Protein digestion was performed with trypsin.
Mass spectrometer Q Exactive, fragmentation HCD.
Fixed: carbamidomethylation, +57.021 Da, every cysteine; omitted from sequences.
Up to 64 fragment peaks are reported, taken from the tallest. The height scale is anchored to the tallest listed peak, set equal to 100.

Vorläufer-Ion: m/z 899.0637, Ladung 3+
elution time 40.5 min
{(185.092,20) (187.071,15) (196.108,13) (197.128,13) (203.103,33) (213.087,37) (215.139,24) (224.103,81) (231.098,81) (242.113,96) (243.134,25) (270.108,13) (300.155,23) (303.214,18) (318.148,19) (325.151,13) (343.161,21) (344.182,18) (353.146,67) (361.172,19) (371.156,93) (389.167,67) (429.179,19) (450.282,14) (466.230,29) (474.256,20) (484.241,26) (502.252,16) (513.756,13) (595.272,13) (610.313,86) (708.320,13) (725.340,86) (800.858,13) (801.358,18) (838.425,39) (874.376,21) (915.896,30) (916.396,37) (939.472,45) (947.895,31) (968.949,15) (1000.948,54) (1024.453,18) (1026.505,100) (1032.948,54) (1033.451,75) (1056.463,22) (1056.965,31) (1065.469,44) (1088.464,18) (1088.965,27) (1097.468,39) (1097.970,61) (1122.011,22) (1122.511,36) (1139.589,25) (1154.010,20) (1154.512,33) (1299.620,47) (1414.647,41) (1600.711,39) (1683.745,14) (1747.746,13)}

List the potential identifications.
GTTEIEGLM[Oxidation]M[Oxidation]GEDCLSTIDCFRK, confident

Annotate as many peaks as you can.
303.214: y2, 450.282: y3, 610.313: y4, 725.340: y5, 838.425: y6, 939.472: y7, 1026.505: y8, 513.756: y8++, 1139.589: y9, 1299.620: y10, 1414.647: y11, 1600.711: y13, 800.858: y13++, 1747.746: y14, 874.376: y14++, 947.895: y15++, 1032.948: y17++, 1097.468: y18++, 1154.010: y19++, 389.167: b4, 502.252: b5, 708.320: y5-NH3, 1683.745: y14-CH4SO, 915.896: y15-CH4SO++, 1000.948: y17-CH4SO++, 1065.469: y18-CH4SO++, 1088.464: y18-H2O++, 1088.965: y18-NH3++, 1122.011: y19-CH4SO++, 242.113: b3-H2O, 371.156: b4-H2O, 484.241: b5-H2O, 361.172: a4, 474.256: a5, 185.092: TT-H2O internal, 187.071: EG internal, 197.128: TI-H2O internal, 203.103: TT internal, 213.087: TE-H2O internal, 215.139: TI internal, 231.098: TE internal, 243.134: EI internal, 300.155: IEG internal, 318.148: GLM[Oxidation] internal, 344.182: TEI internal, 801.358: y13++ iso1, 916.396: y15-CH4SO++ iso1, 1033.451: y17++ iso1, 1097.970: y18++ iso1, 1122.511: y19-CH4SO++ iso1, 1154.512: y19++ iso1

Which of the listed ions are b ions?
b4 and b5.